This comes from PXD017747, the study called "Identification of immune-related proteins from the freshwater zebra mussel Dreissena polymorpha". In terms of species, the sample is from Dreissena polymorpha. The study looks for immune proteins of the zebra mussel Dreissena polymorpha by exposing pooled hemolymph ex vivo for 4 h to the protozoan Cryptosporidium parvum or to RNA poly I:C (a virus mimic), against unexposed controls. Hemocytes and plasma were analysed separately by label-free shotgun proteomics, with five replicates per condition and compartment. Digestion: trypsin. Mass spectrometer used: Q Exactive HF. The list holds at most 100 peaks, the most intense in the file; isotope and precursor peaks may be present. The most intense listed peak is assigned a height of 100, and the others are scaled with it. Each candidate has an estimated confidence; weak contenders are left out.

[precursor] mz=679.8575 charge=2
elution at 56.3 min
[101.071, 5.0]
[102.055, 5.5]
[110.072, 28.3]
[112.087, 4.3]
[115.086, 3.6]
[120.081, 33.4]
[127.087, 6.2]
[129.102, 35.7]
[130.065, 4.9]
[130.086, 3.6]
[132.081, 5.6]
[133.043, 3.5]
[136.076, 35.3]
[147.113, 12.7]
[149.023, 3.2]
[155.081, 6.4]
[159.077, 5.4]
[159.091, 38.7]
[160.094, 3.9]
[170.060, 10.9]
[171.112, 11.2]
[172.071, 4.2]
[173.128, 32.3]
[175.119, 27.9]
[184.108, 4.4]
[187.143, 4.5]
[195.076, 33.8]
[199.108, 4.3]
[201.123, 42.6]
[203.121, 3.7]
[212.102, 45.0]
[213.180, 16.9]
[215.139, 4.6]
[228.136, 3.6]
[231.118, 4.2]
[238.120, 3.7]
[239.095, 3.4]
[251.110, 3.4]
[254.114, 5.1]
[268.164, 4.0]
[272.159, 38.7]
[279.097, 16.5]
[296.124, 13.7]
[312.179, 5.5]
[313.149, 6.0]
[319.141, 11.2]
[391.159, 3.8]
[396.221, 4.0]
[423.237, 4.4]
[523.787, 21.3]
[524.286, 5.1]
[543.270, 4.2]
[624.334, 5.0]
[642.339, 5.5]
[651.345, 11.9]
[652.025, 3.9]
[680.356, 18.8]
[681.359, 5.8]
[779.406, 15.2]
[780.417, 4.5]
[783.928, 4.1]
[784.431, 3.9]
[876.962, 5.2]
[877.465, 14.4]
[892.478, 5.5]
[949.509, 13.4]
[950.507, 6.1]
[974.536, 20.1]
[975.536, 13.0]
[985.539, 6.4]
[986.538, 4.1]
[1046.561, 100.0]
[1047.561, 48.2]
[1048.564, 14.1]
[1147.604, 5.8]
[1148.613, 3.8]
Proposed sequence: NPTPGLQVETFR, very strong
Modifications: none; Theoretical neutral mass: 1357.6990 Da; Mass error: +1.1 ppm; Explained intensity: 45%; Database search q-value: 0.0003; Observed mass: 1357.700 Da; Residues whose order the peaks leave open: N1-P2, V8-E9, T10-F11
Fragment annotation:
101.071 → imm Q
102.055 → imm E
112.087 → imm R-NH3
120.081 → imm F
175.119 → y1
184.108 → a2
195.076 → b2-NH3
212.102 → b2
268.164 → PGL internal
296.124 → b3-NH3
313.149 → b3
396.221 → PGLQ internal
423.237 → y3
523.787 → y9^2
524.286 → y9^2 isotope
624.334 → PGLQVE internal
651.345 → y5
779.406 → y6
892.478 → y7
949.509 → y8
950.507 → y8 isotope
1046.561 → y9
1047.561 → y9 isotope
1048.564 → y9 2nd isotope
1147.604 → y10
1148.613 → y10 isotope